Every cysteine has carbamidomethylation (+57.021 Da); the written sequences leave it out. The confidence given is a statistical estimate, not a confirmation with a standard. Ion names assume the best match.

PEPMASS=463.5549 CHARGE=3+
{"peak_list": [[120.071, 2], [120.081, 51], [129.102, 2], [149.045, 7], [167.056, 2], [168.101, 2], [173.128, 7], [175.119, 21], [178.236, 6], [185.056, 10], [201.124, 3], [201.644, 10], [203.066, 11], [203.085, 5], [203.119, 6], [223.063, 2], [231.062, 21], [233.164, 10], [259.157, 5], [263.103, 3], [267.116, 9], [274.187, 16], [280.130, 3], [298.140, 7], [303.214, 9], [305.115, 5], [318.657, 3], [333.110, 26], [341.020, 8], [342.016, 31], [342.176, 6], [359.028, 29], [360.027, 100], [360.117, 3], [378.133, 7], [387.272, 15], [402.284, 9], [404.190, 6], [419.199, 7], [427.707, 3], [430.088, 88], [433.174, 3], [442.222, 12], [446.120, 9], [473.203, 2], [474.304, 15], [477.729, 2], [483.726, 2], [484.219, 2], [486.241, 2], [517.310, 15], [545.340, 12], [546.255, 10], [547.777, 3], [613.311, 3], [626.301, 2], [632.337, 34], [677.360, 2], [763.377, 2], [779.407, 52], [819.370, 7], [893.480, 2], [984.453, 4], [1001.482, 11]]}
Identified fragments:
* 120.08 = imm. F
* 175.12 = y1
* 201.64 = y3++
* 259.16 = y4++
* 267.12 = a2
* 303.21 = y2
* 378.13 = internal-FDD
* 402.28 = y3
* 433.17 = b4-CH4SO
* 442.22 = prec-CH4SO+++
* 517.31 = y4
* 546.26 = b5-CH4SO
* 547.78 = y9++
* 632.34 = y5
* 779.41 = y6
Putative peptide: M(ox)FDSIFDDVKR
Match confidence: 0.99
Modified residues: oxidation on M1
Chemical formula: C61H93N15O20S
Calculated mass: 1387.6442 Da
Precursor error: -1.0 ppm
Matched intensity: 32%
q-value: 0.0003
Protein: Signal peptidase complex catalytic subunit SEC11 (LOC113506419, A0A7E5WW41)
Position in protein: 1-11
Protein's organism: Trichoplusia ni
Neutral mass: 1387.643 Da
Order taken from the database: M1-F2, D3-I5

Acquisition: Organisms in this study: Spodoptera frugiperda and Trichoplusia ni. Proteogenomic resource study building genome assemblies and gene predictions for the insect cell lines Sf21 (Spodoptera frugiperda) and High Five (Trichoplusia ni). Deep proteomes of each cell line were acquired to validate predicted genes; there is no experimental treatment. The sample: strain: High Five; material: cells; extract: tryptic peptides, high pH reversed-phase prefractionated; method: MaxQuant Andromeda peak list, HCD FTMS. The sample was digested using trypsin. Note that fragments of known charge are reported as if singly charged.